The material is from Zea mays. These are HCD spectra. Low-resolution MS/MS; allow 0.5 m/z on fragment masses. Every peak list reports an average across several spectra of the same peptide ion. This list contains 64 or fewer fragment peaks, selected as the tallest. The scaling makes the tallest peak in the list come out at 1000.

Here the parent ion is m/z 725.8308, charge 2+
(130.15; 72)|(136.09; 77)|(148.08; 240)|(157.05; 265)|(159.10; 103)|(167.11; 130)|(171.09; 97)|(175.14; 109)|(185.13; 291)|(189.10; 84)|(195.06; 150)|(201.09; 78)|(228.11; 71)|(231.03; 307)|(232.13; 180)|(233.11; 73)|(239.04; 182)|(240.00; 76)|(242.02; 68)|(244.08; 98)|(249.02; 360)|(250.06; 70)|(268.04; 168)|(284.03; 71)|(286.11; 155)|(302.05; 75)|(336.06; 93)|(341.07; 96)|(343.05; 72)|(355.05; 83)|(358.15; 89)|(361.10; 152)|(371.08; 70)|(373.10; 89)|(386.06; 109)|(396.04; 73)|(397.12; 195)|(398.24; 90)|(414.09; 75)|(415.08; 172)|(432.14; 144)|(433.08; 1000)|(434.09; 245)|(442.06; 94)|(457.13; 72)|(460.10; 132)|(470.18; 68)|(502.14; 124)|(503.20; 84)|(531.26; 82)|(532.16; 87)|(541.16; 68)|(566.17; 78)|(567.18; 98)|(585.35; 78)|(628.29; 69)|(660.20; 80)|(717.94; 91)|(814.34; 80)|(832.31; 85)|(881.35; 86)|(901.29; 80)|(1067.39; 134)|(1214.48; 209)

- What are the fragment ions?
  {"148.08": "y1 +E", "249.02": "y2 +T", "336.06": "y3 +S", "433.08": "y4 +P", "532.16": "y5 +V", "159.10": "b2 +AS", "361.10": "b4 +SD", "460.10": "b5 +V", "531.26": "b6 +A", "660.20": "b7 +E", "832.31": "b9 +TA", "130.15": "y1-H2O", "231.03": "y2-H2O", "415.08": "y4-H2O", "228.11": "b3-H2O", "343.05": "b4-H2O", "442.06": "b5-H2O", "814.34": "b9-H2O", "901.29": "b10-H2O", "432.14": "a5", "434.09": "y4 M+1"}

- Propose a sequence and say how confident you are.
  * ASSDVAETASVPSTE - 99%

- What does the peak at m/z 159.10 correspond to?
  The peak at m/z 159.10 is the ion b2, which here means the first 2 residues (AS), charge 1+.

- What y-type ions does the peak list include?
  y1, y2, y3, y4 and y5.